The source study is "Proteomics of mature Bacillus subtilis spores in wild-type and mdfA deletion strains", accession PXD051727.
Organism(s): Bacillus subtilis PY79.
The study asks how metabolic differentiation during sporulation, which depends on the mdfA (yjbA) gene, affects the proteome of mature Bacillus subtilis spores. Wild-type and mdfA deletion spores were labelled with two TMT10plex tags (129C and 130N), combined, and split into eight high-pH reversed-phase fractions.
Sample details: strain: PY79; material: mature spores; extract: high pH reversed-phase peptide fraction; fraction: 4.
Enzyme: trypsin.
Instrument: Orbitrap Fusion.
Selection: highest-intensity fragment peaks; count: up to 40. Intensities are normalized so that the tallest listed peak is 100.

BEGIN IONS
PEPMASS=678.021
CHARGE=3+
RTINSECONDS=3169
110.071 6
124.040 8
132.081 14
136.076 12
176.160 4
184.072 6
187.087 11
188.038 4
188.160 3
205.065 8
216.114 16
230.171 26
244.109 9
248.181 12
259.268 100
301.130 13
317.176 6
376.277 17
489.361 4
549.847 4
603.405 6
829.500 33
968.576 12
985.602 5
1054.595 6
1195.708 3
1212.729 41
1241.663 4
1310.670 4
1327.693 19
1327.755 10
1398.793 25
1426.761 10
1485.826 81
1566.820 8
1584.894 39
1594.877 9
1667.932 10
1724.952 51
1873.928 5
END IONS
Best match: GWGM[+15.9949]VSADNIRPENLK[+229.1629]
ID confidence: 99%
Theoretical neutral mass: 2031.0410 Da; Bond coverage: 13 of 15; Species: Bacillus subtilis; Measured neutral mass: 2031.041 Da
Assignments:
205.065,int. GM[+15.9949]
216.114,a2
230.171,tag ion
244.109,b2
301.130,b3
376.277,y1
489.361,y2
549.847,y7(2+)
603.405,y3
829.500,y5
968.576,y6-NH3
985.602,y6
1195.708,y8-NH3
1212.729,y8
1327.755,y9
1398.793,y10
1485.826,y11
1584.894,y12
1667.932,y13-CH4SO
1724.952,y14-CH4SO